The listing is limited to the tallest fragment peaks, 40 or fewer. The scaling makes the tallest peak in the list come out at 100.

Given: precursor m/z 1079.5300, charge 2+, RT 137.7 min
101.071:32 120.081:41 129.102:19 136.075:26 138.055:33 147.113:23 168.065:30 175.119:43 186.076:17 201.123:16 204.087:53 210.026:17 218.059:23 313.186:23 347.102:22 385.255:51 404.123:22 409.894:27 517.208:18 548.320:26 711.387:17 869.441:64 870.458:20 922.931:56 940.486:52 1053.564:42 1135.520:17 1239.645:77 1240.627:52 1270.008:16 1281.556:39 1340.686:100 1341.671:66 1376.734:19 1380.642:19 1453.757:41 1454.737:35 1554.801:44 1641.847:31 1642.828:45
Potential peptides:
- GC[Carbamidomethyl]EGLSTLTGELAGTYYPLR | high, 99%
Modified residues: carbamidomethylation on C2
Mass error: +2.0 ppm
Explained intensity: 51%
Backbone bonds with an ion: 15 of 19
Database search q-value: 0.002
Neutral mass: 2157.045 Da
Peptide ends: one end was not made by the enzyme
Residues whose order the peaks leave open: G1-C2, G10-E11, G14-T15, P18-L19
Peak annotations: 136.075 (Imm-Y), 175.119 (y1), 201.123 (LS internal), 218.059 (b2), 347.102 (b3), 385.255 (y3), 404.123 (b4), 517.208 (b5), 548.320 (y4), 711.387 (y5), 869.441 (y7), 940.486 (y8), 1053.564 (y9), 1239.645 (y11), 1340.686 (y12), 1453.757 (y13), 1554.801 (y14), 1641.847 (y15)

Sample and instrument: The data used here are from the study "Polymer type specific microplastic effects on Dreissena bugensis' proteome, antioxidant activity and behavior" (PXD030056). Source organism: Dreissena rostriformis bugensis. Enzyme: trypsin. MS/MS acquired on Q Exactive HF-X.